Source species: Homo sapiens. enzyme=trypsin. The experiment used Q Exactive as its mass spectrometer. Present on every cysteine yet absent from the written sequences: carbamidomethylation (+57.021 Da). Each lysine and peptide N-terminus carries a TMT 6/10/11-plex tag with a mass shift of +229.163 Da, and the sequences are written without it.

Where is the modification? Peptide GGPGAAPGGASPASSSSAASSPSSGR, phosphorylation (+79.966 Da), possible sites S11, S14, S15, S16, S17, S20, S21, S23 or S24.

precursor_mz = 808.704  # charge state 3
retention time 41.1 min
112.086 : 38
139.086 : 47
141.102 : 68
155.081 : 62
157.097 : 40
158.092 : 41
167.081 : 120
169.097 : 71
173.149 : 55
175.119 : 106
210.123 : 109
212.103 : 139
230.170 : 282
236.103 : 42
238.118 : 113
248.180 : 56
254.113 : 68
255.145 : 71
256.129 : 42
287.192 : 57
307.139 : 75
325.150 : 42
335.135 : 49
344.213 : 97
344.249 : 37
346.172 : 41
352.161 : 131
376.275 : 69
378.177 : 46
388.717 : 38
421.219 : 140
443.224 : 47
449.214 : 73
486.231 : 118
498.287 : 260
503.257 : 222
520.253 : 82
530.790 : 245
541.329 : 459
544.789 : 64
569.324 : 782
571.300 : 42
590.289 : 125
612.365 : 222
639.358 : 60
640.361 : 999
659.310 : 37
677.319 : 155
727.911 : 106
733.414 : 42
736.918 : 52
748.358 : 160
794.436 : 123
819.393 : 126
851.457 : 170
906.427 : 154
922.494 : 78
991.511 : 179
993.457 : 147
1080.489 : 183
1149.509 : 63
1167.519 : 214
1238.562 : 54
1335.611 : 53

With the modification at S11, the peptide reads GGPGAAPGGAS(+79.97)PASSSSAASSPSSGR. It is S11, and not S14, that fits y13 at 1167.519, y14 at 1238.562 and y15 at 1335.611. The ions y12 at 1080.489, y13 at 1167.519 and y14 at 1238.562 fit S11 and not S15. A modification at S11 accounts for y11 at 993.457, y12 at 1080.489 and y13 at 1167.519, whereas one at S16 does not.

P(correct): 99%
Peak annotations:
- 640.361: b6
- 569.324: b5
- 541.329: a5
- 230.170: whole tag
- 498.287: b4
- 503.257: y5
- 612.365: a6
- 1167.519: y13
- 1080.489: y12
- 991.511: b11-H3PO4
- 851.457: b9
- 748.358: y8
- 677.319: y7
- 906.427: y10
- 993.457: y11
- 212.103: int. GPG
- 819.393: y9
- 590.289: y6
- 794.436: b8
- 486.231: y5-NH3
- 238.118: int. PAS-H2O
- 175.119: y1
- 344.213: b2
- 922.494: b10
- 169.097: int. AP
- 141.102: int. AP-CO
- 1149.509: y13-H2O
- 155.081: int. GP
- 287.192: b1
- 1238.562: y14
- 1335.611: y15
- 256.129: int. PAS
- 158.092: y1-NH3
- 112.086: Imm-R-NH3
- 659.310: y7-H2O